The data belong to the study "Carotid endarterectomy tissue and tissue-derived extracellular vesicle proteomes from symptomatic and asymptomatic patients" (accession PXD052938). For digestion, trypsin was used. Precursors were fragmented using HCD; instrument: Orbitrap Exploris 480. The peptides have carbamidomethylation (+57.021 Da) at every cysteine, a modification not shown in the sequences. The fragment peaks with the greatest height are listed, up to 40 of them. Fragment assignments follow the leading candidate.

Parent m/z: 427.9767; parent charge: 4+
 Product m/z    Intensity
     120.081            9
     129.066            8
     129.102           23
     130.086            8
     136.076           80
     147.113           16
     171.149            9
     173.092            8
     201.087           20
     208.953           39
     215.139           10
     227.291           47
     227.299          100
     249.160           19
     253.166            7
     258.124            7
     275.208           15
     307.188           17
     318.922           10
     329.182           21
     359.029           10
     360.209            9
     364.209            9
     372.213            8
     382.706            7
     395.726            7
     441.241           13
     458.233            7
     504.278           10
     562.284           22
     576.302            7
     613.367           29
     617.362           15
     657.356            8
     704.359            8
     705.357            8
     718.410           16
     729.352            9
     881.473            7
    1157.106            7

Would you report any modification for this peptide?
No reportable modification.

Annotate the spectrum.
129.102 = y1-H2O, 130.086 = y1-NH3, 136.076 = imm(Y), 147.113 = y1, 253.166 = b2-NH3, 275.208 = y2, 329.182 = int(TLN), 441.241 = y7²⁺, 504.278 = y4, 617.362 = y5, 718.410 = y6, 729.352 = b7, 881.473 = y7

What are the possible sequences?
  LRTEGDGVYTLNDKK - near certain, 99%

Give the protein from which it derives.
Haptoglobin (HP, P00738), residues 58 to 72; the same sequence is also encoded elsewhere (other genes: 1).

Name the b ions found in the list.
b7.

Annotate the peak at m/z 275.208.
The annotation at m/z 275.208 is y2, which stands for the last 2 residues (KK), charge 1+.

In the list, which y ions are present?
y1, y2, y4, y5, y6 and y7.